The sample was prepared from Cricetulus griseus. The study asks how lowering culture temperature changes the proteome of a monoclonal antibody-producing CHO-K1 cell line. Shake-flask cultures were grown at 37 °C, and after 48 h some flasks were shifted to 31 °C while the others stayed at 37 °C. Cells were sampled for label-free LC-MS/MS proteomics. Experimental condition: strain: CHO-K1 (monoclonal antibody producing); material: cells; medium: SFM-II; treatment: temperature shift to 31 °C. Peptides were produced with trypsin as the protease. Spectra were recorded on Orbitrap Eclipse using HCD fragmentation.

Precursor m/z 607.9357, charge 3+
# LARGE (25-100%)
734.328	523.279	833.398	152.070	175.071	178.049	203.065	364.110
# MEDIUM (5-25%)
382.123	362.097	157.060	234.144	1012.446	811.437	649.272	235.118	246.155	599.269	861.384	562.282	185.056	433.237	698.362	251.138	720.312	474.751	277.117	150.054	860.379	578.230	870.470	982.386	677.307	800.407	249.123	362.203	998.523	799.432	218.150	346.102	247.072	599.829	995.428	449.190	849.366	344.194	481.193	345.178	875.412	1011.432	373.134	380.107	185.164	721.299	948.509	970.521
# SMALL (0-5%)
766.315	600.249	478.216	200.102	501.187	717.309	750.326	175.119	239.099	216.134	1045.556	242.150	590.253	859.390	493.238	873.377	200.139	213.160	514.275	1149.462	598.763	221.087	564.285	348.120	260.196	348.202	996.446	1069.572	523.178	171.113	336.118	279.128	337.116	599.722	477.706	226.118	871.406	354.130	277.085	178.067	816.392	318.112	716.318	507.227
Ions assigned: [(175.119, "y1"), (449.190, "y3"), (578.230, "y4"), (649.272, "y5"), (720.312, "y6"), (849.366, "y7"), (1149.462, "y10"), (242.150, "b3")]
Ranking: {"AAVTTTQGDQEAAENC[+57.0215]R": "90%"}
Modifications: carbamidomethylation on C16
Chemical formula: C70H116N24O31S
Monoisotopic mass: 1820.7959 Da
Backbone bonds with an ion: 8 of 16
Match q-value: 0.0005
Neutral mass: 1820.785 Da
Residues the ladder does not order: A1-V3, T4-Q7, G8-Q10, N15-C16
Likely interfering peptide: ASREEILAQAK, charge 2, m/z 608.34; its peaks: y2 218.150, b7 799.432, b8 870.470, b9 998.523, b10 1069.572